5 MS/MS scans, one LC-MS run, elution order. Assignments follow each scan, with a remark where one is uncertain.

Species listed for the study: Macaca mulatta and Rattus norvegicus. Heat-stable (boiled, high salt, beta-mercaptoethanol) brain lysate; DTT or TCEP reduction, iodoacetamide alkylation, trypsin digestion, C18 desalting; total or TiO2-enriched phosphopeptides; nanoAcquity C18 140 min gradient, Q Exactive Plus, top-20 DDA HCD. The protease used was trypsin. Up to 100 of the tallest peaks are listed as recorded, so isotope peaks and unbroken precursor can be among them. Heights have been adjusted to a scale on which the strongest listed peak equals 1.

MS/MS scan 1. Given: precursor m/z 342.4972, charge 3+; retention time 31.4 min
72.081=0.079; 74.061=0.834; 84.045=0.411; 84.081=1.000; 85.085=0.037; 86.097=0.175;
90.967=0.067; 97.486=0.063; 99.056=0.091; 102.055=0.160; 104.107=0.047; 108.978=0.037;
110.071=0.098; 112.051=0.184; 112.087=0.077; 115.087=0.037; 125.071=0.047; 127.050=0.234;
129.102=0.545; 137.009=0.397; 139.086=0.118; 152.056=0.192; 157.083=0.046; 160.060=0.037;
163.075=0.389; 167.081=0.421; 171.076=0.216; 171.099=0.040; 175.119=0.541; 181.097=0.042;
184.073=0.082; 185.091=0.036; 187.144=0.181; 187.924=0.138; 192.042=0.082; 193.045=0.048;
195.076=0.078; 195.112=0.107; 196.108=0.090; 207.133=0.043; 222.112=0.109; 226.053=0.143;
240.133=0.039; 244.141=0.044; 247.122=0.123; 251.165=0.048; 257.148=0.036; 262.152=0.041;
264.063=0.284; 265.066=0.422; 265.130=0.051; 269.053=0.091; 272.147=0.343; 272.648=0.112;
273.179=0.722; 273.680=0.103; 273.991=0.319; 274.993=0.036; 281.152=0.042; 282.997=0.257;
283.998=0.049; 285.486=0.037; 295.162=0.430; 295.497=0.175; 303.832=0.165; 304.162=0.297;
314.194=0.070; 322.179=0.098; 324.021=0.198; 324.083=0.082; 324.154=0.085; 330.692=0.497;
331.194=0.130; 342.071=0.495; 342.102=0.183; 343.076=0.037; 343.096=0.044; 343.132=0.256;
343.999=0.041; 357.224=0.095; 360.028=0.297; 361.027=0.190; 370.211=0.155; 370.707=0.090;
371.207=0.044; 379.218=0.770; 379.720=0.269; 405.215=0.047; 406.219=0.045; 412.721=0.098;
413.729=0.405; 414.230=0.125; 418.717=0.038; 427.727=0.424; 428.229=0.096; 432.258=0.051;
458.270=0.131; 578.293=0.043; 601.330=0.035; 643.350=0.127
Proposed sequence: TS[Phospho]PDTLRR - very strong
Modifications: phosphorylation on S2
Molecular formula: C38H69N14O17P
Backbone bonds with an ion: 4 of 7
Annotated peaks: 74.061 a1+, 379.218 y6++, 273.179 y4++, 175.119 y1+, 330.692 y5++, 413.729 y7-H3PO4++, 379.720 y6++ M+1, 171.076 b2-H3PO4+, 86.097 imm. L/I, 370.211 y6-H2O++, 331.194 y5++ M+1, 643.350 y5-NH3+, 414.230 y7-H3PO4++ M+1, 273.680 y4++ M+1, 322.179 y5-NH3++, 269.053 b2+, 370.707 y6-NH3++, 112.087 imm. R-NH3, 314.194 y2-NH3+, 371.207 y6-NH3++ M+1

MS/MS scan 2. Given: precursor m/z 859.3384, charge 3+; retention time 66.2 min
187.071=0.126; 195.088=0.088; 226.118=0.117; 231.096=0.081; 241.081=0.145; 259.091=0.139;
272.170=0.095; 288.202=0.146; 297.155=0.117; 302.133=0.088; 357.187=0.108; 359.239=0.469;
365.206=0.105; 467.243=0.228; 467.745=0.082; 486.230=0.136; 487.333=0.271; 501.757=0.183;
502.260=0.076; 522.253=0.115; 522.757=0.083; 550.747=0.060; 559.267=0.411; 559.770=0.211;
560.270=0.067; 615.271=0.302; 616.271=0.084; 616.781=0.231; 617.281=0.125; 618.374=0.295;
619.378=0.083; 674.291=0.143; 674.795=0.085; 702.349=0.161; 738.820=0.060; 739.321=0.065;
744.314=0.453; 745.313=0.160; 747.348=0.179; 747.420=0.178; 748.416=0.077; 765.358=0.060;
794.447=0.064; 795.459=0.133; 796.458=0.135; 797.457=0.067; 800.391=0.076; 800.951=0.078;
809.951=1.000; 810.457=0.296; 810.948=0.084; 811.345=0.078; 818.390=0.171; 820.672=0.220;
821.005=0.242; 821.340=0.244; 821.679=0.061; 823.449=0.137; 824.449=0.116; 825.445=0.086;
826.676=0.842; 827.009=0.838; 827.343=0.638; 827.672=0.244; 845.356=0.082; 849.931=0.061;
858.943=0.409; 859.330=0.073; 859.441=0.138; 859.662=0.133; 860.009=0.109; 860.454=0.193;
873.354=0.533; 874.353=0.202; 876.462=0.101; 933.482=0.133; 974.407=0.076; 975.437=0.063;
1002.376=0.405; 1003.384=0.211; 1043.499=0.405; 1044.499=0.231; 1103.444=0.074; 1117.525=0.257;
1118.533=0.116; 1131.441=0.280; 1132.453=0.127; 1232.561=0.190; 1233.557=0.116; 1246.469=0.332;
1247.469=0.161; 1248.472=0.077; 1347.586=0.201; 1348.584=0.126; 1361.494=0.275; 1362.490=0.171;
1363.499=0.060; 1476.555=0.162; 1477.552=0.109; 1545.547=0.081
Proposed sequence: RAEEEEEEEDDDS[Phospho]GEEMKALR - very strong
Modifications: phosphorylation on S13
Molecular formula: C97H155N28O50PS
Backbone bonds with an ion: 16 of 20
Annotated peaks: 826.676 p-H3PO4+++, 827.009 p-H3PO4+++ M+1, 827.343 p-H3PO4+++ M+2, 873.354 b7+, 359.239 y3+, 744.314 b6+, 559.267 y10-H3PO4++, 1246.469 b10+, 615.271 b5+, 618.374 y5+, 1131.441 b9+, 1361.494 b11+, 487.333 y4+, 1117.525 y10-H3PO4+, 827.672 p-H3PO4+++ M+3, 616.781 y11-H3PO4++, 467.243 y8++, 559.770 y10-H3PO4++ M+1, 874.353 b7+ M+1, 1347.586 y12-H3PO4+, 1232.561 y11-H3PO4+, 501.757 y9-H3PO4++, 747.420 y6+, 1362.490 b11+ M+1, 1247.469 b10+ M+1, 745.313 b6+ M+1, 288.202 y2+, 241.081 int. EE-H2O, 674.291 y12-H3PO4++, 259.091 int. EE, 486.230 b4+, 933.482 y8+, 859.662 p+++ M+1, 1132.453 b9+ M+1, 187.071 int. GE, 1348.584 y12-H3PO4+ M+1, 617.281 y11-H3PO4++ M+1, 1233.557 y11-H3PO4+ M+1, 1118.533 y10-H3PO4+ M+1, 357.187 b3+, 365.206 y6-H2O++, 876.462 y7+, 674.795 y12-H3PO4++ M+1, 616.271 b5+ M+1, 619.378 y5+ M+1, 467.745 y8++ M+1, 845.356 a7+, 1545.547 b13-H3PO4+, 231.096 int. EE-CO, 1248.472 b10+ M+2, 502.260 y9-H3PO4++ M+1, 1103.444 a9+, 859.330 p+++, 560.270 y10-H3PO4++ M+2, 739.321 y13-H3PO4++ M+1, 1363.499 b11+ M+2, 550.747 y9++, 738.820 y13-H3PO4++

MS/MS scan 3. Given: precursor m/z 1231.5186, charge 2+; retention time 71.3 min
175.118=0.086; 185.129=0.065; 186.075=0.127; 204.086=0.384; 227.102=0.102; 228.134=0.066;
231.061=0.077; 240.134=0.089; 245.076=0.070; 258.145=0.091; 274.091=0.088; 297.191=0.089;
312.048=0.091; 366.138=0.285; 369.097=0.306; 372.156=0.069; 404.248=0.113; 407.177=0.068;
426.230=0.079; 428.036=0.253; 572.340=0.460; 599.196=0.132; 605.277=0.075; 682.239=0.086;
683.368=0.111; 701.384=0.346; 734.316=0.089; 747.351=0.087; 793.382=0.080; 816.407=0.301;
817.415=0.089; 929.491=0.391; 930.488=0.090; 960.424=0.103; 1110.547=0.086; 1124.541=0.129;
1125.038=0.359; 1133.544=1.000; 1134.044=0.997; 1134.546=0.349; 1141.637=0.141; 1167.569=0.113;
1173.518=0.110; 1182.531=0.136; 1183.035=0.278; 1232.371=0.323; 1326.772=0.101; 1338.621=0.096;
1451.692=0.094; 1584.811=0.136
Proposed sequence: GNAEGS[Phospho]S[Phospho]DEEGKLVIDEPAKEK - strong
Modifications: phosphorylation on S6 and phosphorylation on S7
Molecular formula: C95H158N26O46P2
Backbone bonds with an ion: 8 of 21
Annotated peaks: 572.340 y5+, 929.491 y8+, 701.384 y6+, 816.407 y7+, 1183.035 p-H3PO4++ M+1, 1141.637 y10+, 1182.531 p-H3PO4++, 404.248 y3+, 683.368 y6-H2O+, 1326.772 y12+, 258.145 y2-H2O+, 930.488 y8+ M+1, 817.415 y7+ M+1, 297.191 int. PAK, 372.156 b4+

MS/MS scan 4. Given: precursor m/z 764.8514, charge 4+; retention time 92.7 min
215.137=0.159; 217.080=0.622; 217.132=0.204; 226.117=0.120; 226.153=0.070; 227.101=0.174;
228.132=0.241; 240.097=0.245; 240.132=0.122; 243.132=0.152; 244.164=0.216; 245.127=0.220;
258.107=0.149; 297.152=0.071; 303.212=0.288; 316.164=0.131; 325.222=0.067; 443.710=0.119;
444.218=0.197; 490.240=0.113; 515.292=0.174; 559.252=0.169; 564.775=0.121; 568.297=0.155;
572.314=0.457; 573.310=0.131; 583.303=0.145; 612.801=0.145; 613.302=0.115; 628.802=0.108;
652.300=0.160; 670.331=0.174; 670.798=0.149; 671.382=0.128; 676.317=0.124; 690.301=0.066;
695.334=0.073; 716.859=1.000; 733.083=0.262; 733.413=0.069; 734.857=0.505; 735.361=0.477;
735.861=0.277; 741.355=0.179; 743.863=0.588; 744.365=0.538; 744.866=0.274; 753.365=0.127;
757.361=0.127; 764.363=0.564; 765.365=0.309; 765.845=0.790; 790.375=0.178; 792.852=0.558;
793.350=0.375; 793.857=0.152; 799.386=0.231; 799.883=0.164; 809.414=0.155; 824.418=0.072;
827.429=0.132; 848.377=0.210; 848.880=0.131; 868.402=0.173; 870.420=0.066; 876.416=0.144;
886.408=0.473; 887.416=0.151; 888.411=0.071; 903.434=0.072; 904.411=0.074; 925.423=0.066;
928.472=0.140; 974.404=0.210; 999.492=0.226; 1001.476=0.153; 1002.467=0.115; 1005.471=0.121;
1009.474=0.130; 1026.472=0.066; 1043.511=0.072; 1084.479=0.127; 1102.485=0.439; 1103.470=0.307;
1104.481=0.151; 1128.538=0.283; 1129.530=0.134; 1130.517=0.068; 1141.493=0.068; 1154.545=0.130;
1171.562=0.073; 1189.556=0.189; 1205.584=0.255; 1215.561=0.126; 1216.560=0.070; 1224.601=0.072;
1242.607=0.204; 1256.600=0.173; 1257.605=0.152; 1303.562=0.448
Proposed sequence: SEPVKEESSELEQPFAQDTS[Phospho]SVGPDRK - weak or SEPVKEESSELEQPFAQDTSS[Phospho]VGPDRK - weak
Annotated peaks, taking the likeliest candidate: 217.080 b2+, 743.863 y14-H3PO4++, 792.852 y14++, 744.365 y14-H3PO4++ M+1, 886.408 b8+, 572.314 y5+, 1102.485 b10+, 793.350 y14++ M+1, 303.212 y2+, 744.866 y14-H3PO4++ M+2, 799.386 b7+, 848.377 y15-NH3++, 1242.607 y12-H3PO4+, 670.331 b6+, 515.292 y4+, 868.402 b8-H2O+, 559.252 int. PFAQD, 652.300 y17+++, 793.857 y14++ M+2, 887.416 b8+ M+1, 670.798 y12++, 583.303 int. PVKEE, 928.472 y9-H3PO4+, 827.429 y8-H3PO4+, 848.880 y15-NH3++ M+1, 316.164 int. PFA, 671.382 y6+, 1084.479 b10-H2O+, 1215.561 b11+, 443.710 b8++, 1171.562 y11-H3PO4+, 695.334 y13-H3PO4++, 1043.511 y10-H3PO4+, 1216.560 b11+ M+1, 1141.493 y10+, 325.222 int. PVK, 1026.472 y9+, 925.423 y8+

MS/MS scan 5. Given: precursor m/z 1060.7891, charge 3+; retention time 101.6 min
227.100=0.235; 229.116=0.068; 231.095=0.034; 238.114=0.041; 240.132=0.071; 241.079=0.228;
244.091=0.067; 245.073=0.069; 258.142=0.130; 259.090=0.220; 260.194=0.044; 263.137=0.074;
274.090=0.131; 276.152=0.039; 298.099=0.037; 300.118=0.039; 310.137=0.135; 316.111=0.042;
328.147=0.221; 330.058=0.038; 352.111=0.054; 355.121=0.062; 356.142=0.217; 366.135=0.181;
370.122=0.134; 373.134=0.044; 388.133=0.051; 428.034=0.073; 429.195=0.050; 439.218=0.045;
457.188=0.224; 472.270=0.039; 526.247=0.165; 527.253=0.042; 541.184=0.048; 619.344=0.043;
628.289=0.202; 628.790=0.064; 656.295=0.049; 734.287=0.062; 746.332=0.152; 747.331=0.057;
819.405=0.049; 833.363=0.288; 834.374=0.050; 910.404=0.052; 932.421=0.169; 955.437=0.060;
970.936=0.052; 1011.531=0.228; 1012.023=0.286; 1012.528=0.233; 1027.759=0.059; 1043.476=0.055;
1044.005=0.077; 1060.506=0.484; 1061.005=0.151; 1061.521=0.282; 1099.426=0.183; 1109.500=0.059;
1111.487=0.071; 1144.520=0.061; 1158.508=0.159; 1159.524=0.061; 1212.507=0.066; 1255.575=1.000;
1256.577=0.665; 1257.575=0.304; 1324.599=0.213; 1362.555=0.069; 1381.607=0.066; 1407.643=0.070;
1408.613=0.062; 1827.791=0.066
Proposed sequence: TPEEGGYSYDISEKTTS[Phospho]PPEVSGYSYEK - moderate or TPEEGGYSYDISEKT[Phospho]TSPPEVSGYSYEK - very weak or TPEEGGYSYDIS[Phospho]EKTTSPPEVSGYSYEK - very weak
Annotated peaks, taking the likeliest candidate: 1255.575 y11+, 1256.577 y11+ M+1, 1257.575 y11+ M+2, 833.363 y7+, 227.100 int. PE, 241.079 int. EE-H2O, 457.188 b4+, 328.147 b3+, 259.090 int. EE, 356.142 int. PEE, 1324.599 y12-H3PO4+, 628.289 y11++, 1099.426 b10+, 932.421 y8+, 526.247 y4+, 1158.508 y10+, 746.332 y6+, 310.137 b3-H2O+, 258.142 y2-H2O+, 1362.555 b25-H2O++, 229.116 int. DI, 244.091 int. EGG, 1827.791 b17-H3PO4+, 1212.507 b11+, 628.790 y11++ M+1, 734.287 b7+, 747.331 y6+ M+1, 1043.476 y9-H2O+, 429.195 a4+, 834.374 y7+ M+1, 439.218 y3+, 373.134 int. EEGG, 316.111 int. EEG, 527.253 y4+ M+1, 276.152 y2+, 298.099 int. EEG-H2O, 231.095 int. EE-CO